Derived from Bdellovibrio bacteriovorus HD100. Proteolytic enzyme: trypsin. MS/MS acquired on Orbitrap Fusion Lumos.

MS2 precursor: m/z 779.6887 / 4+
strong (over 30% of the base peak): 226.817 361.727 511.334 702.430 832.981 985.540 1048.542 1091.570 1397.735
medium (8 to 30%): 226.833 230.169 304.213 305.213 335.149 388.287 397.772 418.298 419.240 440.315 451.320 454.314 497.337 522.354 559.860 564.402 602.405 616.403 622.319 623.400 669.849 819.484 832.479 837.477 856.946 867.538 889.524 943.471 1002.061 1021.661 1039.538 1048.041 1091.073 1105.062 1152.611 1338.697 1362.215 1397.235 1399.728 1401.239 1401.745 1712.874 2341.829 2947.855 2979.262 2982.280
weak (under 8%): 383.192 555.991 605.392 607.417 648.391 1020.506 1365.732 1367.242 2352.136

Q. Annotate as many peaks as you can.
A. 451.320 y1+ +K(tmtpro); 607.417 y2+ +R; 304.213 y2++; 361.727 y3++ +D; 837.477 y4+ +D; 419.240 y4++; 1039.538 y6+ +SD; 1152.611 y7+ +L; 1338.697 y8+ +W; 669.849 y8++; 1712.874 y11+ +NFI; 856.946 y11++; 1048.041 y15++; 1105.062 y16++ +N; 397.772 b2++ +(tmtpro)-GK(tmtpro); 454.314 b3++ +L; 1021.661 b4+ +N; 511.334 b4++; 559.860 b5++ +P; 616.403 b6++ +I; 702.430 b8++ +GD; 832.981 b10++ +NF; 889.524 b11++ +I; 383.192 int. PIGD; 305.213 whole tag; 1048.542 y15++ M+1

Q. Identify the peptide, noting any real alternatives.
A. (tmtpro)-GK(tmtpro)LNPIGDNFIWLSDDDRK(tmtpro)
Reliability: 99%
Other candidates: none in contention

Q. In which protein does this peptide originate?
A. DUF3108 domain-containing protein (Bd1501, Q6MMX2), residues 335 to 353.

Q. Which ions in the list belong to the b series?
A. b2, b3, b4, b5, b6, b8, b10 and b11.

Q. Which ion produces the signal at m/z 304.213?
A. The ion y2++ accounts for m/z 304.213: the last 2 residues (RK), charge 2+.